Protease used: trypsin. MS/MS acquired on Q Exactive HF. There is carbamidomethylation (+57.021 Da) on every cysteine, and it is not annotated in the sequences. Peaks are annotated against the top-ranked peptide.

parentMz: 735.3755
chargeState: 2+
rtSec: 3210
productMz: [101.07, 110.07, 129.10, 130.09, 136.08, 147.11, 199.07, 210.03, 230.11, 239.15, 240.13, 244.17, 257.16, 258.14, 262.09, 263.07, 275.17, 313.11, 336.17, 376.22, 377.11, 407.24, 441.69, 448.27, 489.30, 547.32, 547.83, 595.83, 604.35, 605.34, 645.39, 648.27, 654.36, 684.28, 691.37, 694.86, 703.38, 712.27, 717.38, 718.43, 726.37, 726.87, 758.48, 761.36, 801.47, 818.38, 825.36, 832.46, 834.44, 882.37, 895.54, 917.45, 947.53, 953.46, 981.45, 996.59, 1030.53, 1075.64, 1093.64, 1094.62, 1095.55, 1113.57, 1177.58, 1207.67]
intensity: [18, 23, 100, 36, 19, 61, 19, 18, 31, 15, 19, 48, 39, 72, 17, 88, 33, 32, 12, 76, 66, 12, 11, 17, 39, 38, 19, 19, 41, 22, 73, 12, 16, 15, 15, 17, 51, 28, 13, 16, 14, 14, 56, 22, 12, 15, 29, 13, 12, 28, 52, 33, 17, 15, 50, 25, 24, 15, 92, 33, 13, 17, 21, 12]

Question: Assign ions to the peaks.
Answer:
imm Q	101.07
imm H	110.07
y1-H2O	129.10
y1-NH3	130.09
y1	147.11
b2-CH4SO	199.07
int TQ	230.11
y2-H2O	257.16
y2-NH3	258.14
b2	263.07
y2	275.17
b3-CH4SO	313.11
int PTH	336.17
y3	376.22
b3	377.11
int HLGV	407.24
b8++	441.69
y8++	448.27
y4	489.30
y10++	547.32
y11-NH3++	595.83
y11++	604.35
int PTHLGV	605.34
y6	645.39
b6-CH4SO	648.27
a6	684.28
parent-CH4SO++	703.38
b6	712.27
parent-H2O++	726.37
parent-NH3++	726.87
y7	758.48
b7-CH4SO	761.36
b8-CH4SO	818.38
b7	825.36
b8	882.37
y8	895.54
b9-CH4SO	917.45
a9	953.46
b9	981.45
y9	996.59
b10-CH4SO	1030.53
y10-H2O	1075.64
y10	1093.64
b11-H2O	1177.58
y11	1207.67

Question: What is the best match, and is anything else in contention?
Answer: M[+15.9949]DNPTHLGVLTQK
Match confidence: secure
Other candidates: -

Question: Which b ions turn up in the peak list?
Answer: b2, b3, b6, b7, b8 and b9.